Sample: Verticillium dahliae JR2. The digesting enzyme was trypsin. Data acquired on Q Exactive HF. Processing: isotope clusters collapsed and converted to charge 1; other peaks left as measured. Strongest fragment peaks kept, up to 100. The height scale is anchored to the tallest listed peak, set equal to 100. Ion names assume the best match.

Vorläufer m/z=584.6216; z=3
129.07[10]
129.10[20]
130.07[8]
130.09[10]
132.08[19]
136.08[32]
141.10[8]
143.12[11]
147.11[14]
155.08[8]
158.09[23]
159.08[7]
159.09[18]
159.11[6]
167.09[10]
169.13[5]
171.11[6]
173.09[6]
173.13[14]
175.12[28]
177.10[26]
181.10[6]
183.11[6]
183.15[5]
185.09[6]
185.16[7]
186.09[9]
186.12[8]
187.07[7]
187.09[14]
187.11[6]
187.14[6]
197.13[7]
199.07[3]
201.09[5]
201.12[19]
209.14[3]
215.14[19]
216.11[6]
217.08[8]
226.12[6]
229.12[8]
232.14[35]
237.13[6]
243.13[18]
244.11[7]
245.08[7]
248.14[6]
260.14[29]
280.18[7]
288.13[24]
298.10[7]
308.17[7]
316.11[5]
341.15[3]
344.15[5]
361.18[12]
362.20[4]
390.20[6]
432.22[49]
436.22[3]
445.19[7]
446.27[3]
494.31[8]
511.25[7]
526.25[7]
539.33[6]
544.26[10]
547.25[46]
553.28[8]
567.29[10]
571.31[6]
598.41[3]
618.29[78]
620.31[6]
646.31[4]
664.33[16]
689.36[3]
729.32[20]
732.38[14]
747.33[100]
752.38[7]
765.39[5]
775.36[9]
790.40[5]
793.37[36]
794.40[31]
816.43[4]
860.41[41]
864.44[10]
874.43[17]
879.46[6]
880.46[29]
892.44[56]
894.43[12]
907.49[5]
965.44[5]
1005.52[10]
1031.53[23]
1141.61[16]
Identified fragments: y7 = 747.33 | y6 = 618.29 | b7 = 892.44 | y4 = 432.22 | y5 = 547.25 | y8 = 860.41 | b6 = 793.37 | y2 = 232.14 | imm(Y) = 136.08 | y1 = 175.12 | y1-NH3 = 158.09 | y7-H2O = 729.32 | SI internal = 201.12 | IE-CO internal = 215.14 | IE internal = 243.13 | b7-H2O = 874.43 | b5 = 664.33 | SI-CO internal = 173.13 | y3 = 361.18 | b8 = 1005.52 | a7 = 864.44 | b6-H2O = 775.36 | b1 = 186.12 | DE-CO internal = 217.08 | ID internal = 229.12 | DE internal = 245.08 | AD-CO internal = 159.08 | SIDE internal = 445.19 | AD internal = 187.07 | EAD-H2O internal = 298.10 | SI-H2O internal = 183.11 | y3^2 = 181.10 | EA-CO internal = 173.09 | EAD internal = 316.11 | DEV internal = 344.15 | EA internal = 201.09 | b3 = 436.22
Rank 1: [Carbamidomethyl]-KYSIDEVIEADAEGR
ID confidence: tentative
Could also be: K[Carbamidomethyl]YSIDEVIEADAEGR - doubtful
Observed mass: 1750.843 Da